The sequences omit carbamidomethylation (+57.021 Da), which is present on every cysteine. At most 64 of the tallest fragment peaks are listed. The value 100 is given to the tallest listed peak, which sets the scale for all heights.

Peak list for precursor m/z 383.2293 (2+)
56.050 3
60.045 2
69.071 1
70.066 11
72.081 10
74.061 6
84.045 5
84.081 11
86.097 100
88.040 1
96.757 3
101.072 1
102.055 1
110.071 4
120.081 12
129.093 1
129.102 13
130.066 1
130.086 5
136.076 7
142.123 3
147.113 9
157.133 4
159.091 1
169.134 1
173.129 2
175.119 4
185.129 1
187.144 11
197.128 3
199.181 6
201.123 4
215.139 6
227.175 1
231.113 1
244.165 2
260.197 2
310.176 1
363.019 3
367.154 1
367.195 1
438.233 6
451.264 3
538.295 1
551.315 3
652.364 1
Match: ITIAGYK 99%
PTMs: none
Molecular formula: C36H60N8O10
Calculated monoisotopic mass: 764.4432 Da
Intensity explained: 67%
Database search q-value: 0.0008
Source protein: peptidylprolyl isomerase (TRIADDRAFT_21313, B3RNT2)
Neutral mass: 764.444 Da
Annotation:
mz,ion
74.061,immonium T
84.081,immonium K-NH3
86.097,immonium L/I
129.102,y1-H2O
130.086,y1-NH3
136.076,immonium Y
147.113,y1
157.133,int IA-CO
185.129,int IA
187.144,a2
197.128,b2-H2O
215.139,b2
310.176,y2
367.195,y3
438.233,y4
551.315,y5
652.364,y6

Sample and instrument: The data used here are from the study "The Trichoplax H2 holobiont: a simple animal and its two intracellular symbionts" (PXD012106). Organism(s): Trichoplax sp. H2. Experimental condition: material: whole animals. The protease here was trypsin. The spectra come from Q Exactive, and fragmentation was by HCD.